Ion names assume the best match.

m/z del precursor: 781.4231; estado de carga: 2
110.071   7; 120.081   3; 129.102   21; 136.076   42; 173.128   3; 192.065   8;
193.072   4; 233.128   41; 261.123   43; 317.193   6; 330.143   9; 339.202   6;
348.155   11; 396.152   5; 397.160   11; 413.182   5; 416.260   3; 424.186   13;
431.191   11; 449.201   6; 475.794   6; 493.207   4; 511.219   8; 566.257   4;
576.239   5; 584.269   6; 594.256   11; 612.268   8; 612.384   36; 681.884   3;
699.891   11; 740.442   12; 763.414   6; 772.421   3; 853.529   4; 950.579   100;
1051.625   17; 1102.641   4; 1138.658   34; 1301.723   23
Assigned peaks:
950.579: y9
261.123: b2
136.076: imm. Y
233.128: a2
612.384: y6
1138.658: y11
1301.723: y12
1051.625: y10
424.186: b3
740.442: y7
594.256: b5-H2O
348.155: int. PYS
699.891: y13²⁺
330.143: int. PYS-H2O
511.219: b4
612.268: b5
339.202: int. PIQ
449.201: int. PYST
584.269: a5
475.794: y9²⁺
317.193: y3
853.529: y8
493.207: b4-H2O
772.421: precursor-H2O²⁺
416.260: y4
Match: YPYSTPIQPVVRAA (prob. 99%)
Modifications: none
Molecular formula: C73H112N18O20
Calculated mass: 1560.8300 Da
Precursor error: +1.0 ppm
Share of listed intensity explained: 82%
Bonds covered: 10 of 13
Organism: Diaphorina citri
Residues the ladder does not order: P9-V10, R12-A14

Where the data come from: Sample source (organism): Diaphorina citri. Enzyme field: none; sample not digested. Instrument = Orbitrap Fusion Lumos.